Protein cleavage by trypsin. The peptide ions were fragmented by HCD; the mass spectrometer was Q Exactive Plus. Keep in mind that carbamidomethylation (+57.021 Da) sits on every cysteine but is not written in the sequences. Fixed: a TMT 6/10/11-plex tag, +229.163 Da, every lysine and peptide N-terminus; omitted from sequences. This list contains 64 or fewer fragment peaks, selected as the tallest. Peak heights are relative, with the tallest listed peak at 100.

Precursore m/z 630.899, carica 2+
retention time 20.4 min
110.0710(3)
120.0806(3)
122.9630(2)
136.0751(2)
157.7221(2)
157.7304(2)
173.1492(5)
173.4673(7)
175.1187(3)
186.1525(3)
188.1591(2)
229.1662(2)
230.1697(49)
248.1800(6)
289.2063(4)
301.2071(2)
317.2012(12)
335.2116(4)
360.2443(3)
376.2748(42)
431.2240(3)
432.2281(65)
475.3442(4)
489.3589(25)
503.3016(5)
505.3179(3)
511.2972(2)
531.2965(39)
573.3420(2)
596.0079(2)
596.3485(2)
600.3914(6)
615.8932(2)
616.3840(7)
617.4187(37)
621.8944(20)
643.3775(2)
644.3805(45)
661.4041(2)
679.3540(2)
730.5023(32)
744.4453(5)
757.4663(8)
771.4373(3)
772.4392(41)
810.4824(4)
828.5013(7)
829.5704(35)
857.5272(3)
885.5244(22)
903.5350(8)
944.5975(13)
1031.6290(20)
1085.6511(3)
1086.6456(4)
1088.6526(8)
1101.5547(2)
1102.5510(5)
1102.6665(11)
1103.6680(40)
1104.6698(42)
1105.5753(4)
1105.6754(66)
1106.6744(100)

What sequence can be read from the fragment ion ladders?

Converting the precursor at m/z 630.899 (2+) to neutral mass gives 1259.783 Da.

y ions, from the C-terminus, starting at water plus a proton (19.018):
y1 376.2748: +357.2570 = K(+229.16)
y2 489.3589: +113.0841 = L/I
y3 617.4187: +128.0598 = Q
y4 730.5023: +113.0836 = L/I
y5 829.5704: +99.0681 = V
y6 944.5975: +115.0271 = D
Mass difference, last y ion to MH+: 316.19 = S with the terminal +229.16

b series, N-terminal end first, starting from the mass of a proton (1.007):
b1 317.2012: +316.1939 = S with the terminal +229.16
b2 432.2281: +115.0269 = D
b3 531.2965: +99.0684 = V
b4 644.3805: +113.0840 = L/I
b5 772.4392: +128.0587 = Q
b6 885.5244: +113.0852 = L/I
The whole peptide (MH+ - H2O) lies 357.26 above the last b ion, matching K(+229.16)

Record: peptide SDVIQLK, matched; mass 1259.785 Da, calculated. The ladders do not distinguish L from I.

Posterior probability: 0.99
Explained peaks: b2 = 432.2281, intact tag = 230.1697, b4 = 644.3805, y1 = 376.2748, b5 = 772.4392, b3 = 531.2965, y3 = 617.4187, y5 = 829.5704, y4 = 730.5023, y2 = 489.3589, b6 = 885.5244, p-H2O^2 = 621.8944, y6 = 944.5975, b1 = 317.2012, a4 = 616.3840, y3-NH3 = 600.3914, a3 = 503.3016, a5 = 744.4453, a1 = 289.2063, a6 = 857.5272